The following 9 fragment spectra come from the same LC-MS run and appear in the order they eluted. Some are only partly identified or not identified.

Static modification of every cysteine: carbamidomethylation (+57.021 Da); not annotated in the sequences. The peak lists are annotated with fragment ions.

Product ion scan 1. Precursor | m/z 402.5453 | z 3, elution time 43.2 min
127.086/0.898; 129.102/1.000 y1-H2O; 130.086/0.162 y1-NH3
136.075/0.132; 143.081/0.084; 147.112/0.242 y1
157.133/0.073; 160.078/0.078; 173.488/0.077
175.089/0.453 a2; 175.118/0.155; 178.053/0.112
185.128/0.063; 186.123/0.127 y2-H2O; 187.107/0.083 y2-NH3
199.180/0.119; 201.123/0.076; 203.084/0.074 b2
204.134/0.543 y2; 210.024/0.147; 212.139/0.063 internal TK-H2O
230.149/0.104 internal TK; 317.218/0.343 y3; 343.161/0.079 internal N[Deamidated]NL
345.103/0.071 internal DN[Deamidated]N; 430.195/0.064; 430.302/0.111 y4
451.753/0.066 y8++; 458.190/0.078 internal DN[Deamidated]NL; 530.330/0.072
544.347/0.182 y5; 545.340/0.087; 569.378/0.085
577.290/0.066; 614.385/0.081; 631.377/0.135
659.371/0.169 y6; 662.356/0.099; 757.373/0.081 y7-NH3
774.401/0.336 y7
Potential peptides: {"AMTKDN[Deamidated]NLLGK": "highly likely", "AMTKDNN[Deamidated]LLGK": "less likely"}
The site of the modification is ambiguous.
Bonds covered: 9 of 10

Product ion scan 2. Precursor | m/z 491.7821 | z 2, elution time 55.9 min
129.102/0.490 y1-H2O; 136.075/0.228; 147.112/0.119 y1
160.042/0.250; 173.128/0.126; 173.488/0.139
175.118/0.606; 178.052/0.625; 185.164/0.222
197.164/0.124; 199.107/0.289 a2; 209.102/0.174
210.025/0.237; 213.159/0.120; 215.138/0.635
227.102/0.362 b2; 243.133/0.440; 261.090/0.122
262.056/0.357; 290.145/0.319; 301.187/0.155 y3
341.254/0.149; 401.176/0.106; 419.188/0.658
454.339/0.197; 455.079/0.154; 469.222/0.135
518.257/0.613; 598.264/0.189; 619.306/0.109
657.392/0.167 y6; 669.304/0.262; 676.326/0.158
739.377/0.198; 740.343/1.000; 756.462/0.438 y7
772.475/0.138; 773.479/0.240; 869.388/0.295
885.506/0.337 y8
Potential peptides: {"PEVDIKGPK": "almost certain"}
Bonds covered: 5 of 8

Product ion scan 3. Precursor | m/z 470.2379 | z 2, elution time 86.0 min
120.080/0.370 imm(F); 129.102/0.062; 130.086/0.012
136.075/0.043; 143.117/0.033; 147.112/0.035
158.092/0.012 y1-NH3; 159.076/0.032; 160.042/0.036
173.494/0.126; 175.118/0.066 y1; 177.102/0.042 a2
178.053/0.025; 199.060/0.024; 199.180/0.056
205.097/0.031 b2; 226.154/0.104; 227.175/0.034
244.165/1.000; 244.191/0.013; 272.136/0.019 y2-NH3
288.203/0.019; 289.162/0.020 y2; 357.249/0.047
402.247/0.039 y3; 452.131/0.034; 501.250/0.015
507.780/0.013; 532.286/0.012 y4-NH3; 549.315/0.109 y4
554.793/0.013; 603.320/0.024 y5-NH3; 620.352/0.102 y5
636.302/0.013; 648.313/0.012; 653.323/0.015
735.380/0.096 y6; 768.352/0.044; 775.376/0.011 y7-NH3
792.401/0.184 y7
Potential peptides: {"FGN[Deamidated]AFLNR": "almost certain"}
Bonds covered: 7 of 7

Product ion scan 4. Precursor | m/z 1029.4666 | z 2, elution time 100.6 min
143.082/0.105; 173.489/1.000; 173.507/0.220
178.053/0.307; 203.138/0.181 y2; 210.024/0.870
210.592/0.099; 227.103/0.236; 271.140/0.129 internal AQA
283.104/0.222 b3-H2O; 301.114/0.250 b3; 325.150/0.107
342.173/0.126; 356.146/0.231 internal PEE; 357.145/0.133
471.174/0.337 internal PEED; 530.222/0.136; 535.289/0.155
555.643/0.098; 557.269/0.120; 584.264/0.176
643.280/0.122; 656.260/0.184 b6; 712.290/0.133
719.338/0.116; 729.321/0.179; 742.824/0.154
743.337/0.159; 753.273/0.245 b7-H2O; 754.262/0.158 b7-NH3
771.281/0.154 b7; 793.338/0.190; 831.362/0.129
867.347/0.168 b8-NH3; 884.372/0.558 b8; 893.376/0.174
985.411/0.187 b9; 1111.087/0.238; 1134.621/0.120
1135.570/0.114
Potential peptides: {"EGNPEEDITADQTNAQAAAL": "highly likely"}
Bonds covered: 6 of 19

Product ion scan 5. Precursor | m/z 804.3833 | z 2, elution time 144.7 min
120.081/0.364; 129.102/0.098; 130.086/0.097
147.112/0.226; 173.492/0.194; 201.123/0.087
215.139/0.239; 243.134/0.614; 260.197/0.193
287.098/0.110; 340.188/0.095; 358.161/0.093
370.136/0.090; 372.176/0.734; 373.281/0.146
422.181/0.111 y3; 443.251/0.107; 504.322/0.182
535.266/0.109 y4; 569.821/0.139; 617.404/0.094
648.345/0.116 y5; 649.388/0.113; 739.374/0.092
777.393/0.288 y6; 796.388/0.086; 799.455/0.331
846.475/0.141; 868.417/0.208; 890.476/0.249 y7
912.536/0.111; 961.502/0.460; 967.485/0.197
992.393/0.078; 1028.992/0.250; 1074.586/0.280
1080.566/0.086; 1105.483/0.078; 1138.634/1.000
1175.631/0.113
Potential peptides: {"GTDEDSLIEIICSR": "highly likely"}
Bonds covered: 5 of 13

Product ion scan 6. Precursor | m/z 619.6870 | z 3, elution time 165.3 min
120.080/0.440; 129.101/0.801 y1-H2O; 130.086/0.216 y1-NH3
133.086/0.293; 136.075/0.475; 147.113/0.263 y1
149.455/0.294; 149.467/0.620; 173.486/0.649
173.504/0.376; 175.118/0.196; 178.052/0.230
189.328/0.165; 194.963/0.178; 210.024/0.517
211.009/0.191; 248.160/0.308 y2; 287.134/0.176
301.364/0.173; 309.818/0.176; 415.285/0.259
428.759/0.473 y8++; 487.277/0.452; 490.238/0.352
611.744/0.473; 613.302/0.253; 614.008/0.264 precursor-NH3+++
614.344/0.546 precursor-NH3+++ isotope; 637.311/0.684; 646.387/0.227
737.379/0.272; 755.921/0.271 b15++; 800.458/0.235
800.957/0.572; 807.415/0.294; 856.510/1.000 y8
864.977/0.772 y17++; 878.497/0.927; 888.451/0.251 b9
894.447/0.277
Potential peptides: {"KEGGLGPLNIPLLADVTK, carrying a sodium ion in place of a proton (+21.982 Da) at an undetermined site": "about even"}

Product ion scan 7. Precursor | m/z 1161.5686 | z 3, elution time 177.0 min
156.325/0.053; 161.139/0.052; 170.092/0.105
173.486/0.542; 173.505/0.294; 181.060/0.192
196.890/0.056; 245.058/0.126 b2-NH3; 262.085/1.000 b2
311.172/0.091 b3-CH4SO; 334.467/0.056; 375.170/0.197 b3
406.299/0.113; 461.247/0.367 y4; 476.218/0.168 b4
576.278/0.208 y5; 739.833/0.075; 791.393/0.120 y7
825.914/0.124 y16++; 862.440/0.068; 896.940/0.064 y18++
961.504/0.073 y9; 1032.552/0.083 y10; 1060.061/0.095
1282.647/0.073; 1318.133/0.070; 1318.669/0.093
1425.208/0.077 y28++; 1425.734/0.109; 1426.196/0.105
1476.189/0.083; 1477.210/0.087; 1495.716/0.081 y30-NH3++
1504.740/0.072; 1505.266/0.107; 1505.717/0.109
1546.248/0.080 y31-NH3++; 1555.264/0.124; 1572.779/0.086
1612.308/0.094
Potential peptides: {"NM[Oxidation]ITGTSQADCAVLIVAAGVGEFEAGISKN[Deamidated]GQTR": "highly likely"}
Bonds covered: 11 of 33

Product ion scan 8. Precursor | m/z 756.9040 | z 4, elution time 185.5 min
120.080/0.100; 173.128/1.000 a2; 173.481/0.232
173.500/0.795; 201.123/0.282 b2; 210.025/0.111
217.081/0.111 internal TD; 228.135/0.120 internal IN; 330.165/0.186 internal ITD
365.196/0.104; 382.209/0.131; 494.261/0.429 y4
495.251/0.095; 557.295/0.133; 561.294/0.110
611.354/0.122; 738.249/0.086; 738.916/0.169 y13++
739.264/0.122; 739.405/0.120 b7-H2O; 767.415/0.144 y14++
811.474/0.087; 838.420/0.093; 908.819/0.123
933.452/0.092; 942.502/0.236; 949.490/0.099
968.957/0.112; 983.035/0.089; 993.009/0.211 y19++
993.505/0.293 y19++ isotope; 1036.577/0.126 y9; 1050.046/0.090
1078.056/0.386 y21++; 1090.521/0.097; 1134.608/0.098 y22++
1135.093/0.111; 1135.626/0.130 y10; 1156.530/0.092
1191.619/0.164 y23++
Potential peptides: {"SITDIINIGIGGSDLGPLMVTEALKPYSK, carrying a sodium ion in place of a proton (+21.982 Da) at an undetermined site": "about even"}

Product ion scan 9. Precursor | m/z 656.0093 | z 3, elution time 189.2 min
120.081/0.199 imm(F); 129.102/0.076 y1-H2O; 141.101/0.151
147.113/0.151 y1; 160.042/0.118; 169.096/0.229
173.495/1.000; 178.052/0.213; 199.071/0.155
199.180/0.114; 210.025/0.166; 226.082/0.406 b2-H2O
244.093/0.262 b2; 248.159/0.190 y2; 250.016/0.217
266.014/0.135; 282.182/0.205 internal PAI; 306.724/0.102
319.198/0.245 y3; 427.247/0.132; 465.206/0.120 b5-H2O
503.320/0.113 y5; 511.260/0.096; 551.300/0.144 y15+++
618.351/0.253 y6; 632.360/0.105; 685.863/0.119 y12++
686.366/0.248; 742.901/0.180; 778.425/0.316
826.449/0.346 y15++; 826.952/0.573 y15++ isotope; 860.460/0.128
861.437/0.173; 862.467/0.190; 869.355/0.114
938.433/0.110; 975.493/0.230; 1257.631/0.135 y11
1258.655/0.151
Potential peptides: {"ENAPAIIFIDEIDAIATK plus a sodium ion in place of a proton (+21.982 Da), site not determined": "highly likely"}

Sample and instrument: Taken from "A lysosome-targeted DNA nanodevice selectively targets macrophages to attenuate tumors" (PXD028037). The material is from Mus musculus. Enzymatic digestion was performed using trypsin. Instrument: Orbitrap Fusion Lumos (fragmentation by HCD).